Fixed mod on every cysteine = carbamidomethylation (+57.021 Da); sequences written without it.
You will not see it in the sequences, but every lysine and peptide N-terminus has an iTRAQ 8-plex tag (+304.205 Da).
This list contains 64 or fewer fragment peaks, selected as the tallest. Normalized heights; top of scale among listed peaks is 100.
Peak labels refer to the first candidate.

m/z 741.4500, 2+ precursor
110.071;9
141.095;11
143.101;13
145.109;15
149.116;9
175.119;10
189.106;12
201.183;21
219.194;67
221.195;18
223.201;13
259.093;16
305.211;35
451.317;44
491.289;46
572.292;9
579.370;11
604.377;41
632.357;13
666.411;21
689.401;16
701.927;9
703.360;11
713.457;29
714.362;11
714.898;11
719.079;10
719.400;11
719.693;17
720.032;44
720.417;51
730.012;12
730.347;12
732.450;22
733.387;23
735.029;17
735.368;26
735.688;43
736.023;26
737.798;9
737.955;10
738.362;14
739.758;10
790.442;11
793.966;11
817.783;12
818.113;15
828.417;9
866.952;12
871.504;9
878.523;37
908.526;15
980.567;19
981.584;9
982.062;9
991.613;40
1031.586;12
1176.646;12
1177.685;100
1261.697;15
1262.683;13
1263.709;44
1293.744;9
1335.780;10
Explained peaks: {"y1 +K": 451.317, "y2 +Q": 579.370, "y5 +GEI": 878.523, "y6 +L": 991.613, "b1 +W": 491.289, "b2 +L": 604.377, "b4 +GE": 790.442, "b6 +IQ": 1031.586, "precursor-18^2": 732.450, "whole tag": 305.211}
First choice: WLGEIQK (0.90)
Molecular formula: C55[13C]14H112N16[15N]2O17; Monoisotopic mass: 1480.8863 Da; Mass error: -0.6 ppm; Matched intensity: 23%; Precursor neutral mass: 1480.885 Da; Order not shown by the fragments: G3-E4

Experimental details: Source organism: Phaeodactylum tricornutum. The sample: material: cells. The protease here was trypsin. The experiment used LTQ Orbitrap Velos as its mass spectrometer.